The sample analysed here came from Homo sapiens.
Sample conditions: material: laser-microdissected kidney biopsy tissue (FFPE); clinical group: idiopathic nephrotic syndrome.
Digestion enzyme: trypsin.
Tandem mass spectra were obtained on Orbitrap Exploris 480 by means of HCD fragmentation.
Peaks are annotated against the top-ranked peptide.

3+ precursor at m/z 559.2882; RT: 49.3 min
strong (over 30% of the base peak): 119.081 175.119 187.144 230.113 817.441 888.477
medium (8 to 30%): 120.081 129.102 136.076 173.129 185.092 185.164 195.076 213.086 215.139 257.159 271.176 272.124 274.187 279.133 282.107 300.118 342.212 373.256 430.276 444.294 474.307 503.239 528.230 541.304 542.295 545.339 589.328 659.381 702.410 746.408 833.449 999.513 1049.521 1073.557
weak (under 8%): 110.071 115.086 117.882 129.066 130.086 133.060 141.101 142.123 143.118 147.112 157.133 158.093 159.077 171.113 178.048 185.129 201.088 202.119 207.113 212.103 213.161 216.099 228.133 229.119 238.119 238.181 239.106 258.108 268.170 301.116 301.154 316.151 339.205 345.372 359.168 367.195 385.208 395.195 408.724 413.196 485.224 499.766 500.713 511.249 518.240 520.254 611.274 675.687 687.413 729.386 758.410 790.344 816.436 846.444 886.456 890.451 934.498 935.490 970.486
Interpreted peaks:
- 175.12: y1 +R
- 274.19: y2 +V
- 373.26: y3 +V
- 444.29: y4 +A
- 545.34: y5 +T
- 659.38: y6 +N
- 746.41: y7 +S
- 833.45: y8 +S
- 934.50: y9 +T
- 1049.52: y10 +D
- 215.14: b2 +TI
- 158.09: y1-NH3
- 257.16: y2-NH3
- 729.39: y7-NH3
- 187.14: a2
- 282.11: int PDS-H2O
- 300.12: int PDS
- 316.15: int DSI
- 528.23: int PDSID
Assignment: TIPDSIDTSSNTAVVR, probability 0.99
Mods: none
Chemical formula: C69H118N20O28
Precursor error: +0.2 ppm
Bond coverage: 11 of 15
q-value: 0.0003
Protein match: Cubilin (CUBN, O60494)
Protein's organism: Homo sapiens
Measured neutral mass: 1674.843 Da
Cleavage: one end was not made by the enzyme
Residues the ladder does not order: T1-I2, P3-I6